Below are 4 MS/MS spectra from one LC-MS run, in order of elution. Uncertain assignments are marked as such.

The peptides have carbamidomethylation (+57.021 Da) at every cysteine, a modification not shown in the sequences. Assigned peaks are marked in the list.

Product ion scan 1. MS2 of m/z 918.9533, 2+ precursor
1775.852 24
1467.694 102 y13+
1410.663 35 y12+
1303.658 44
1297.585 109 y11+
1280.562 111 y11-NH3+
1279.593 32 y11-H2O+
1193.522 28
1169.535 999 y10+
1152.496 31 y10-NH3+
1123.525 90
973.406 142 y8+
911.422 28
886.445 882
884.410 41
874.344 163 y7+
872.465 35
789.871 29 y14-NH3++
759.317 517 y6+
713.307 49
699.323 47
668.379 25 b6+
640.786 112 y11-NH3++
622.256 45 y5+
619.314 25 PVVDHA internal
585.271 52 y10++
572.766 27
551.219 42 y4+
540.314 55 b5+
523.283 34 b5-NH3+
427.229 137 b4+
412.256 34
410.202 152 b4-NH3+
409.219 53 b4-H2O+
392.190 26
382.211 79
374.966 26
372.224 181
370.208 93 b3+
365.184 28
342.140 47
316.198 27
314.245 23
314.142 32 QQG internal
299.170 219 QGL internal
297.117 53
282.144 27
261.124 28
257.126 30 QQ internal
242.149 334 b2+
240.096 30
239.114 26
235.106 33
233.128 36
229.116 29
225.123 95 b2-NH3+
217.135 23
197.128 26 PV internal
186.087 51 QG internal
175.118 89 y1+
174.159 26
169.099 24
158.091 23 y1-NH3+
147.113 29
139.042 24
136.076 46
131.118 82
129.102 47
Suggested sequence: LQQGLQPVVDHATCS(+27.99)R (55%); alternatively LQQGLQPVVDHAT(+27.99)CSR (35%)

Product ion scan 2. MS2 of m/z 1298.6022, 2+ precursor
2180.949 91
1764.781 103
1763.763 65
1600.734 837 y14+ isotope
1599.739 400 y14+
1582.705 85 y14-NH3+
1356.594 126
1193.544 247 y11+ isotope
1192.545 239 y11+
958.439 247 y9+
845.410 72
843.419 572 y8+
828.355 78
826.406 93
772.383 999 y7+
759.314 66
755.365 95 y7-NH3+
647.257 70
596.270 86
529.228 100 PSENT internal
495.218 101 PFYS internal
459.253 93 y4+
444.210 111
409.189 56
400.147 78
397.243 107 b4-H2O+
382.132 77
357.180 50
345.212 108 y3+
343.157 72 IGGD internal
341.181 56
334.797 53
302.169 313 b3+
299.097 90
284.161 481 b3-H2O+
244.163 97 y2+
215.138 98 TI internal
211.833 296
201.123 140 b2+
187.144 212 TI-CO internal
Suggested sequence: TVTIGGDSTYPFYSFDAPSENTPK isolated at M+2 (90%)

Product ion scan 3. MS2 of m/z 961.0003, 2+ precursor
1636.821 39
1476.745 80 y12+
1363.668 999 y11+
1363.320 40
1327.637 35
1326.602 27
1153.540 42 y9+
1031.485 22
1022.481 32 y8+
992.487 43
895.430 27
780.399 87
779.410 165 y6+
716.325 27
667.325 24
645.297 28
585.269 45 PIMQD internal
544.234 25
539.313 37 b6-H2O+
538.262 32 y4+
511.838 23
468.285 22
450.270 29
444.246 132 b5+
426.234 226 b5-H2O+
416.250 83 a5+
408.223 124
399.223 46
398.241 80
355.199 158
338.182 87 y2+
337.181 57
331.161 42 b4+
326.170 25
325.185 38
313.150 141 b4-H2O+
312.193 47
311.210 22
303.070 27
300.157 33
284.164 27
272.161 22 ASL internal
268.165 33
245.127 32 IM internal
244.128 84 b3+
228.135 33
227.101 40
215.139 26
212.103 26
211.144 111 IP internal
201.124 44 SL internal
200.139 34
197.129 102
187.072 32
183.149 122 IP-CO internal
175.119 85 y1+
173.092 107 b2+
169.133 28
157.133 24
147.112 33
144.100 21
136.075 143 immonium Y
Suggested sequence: TAASLIPIMQDIQAEYR isolated at M+1 (99%)

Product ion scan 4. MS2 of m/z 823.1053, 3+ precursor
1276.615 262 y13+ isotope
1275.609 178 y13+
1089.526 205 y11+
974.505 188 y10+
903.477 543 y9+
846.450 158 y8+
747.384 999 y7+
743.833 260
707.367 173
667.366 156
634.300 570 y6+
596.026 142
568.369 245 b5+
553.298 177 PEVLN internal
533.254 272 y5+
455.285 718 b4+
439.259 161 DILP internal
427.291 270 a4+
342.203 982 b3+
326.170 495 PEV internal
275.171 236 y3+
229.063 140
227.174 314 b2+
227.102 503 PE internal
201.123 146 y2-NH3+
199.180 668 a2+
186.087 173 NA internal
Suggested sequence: ILDILPEVLNAGEDAGVLTEEGAK isolated at M+1 (99%)

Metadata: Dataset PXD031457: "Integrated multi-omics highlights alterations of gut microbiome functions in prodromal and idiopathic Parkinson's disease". Sample details: organism: human gut metagenome; material: feces. The proteins underwent trypsin digestion. Spectrometer: Q Exactive HF.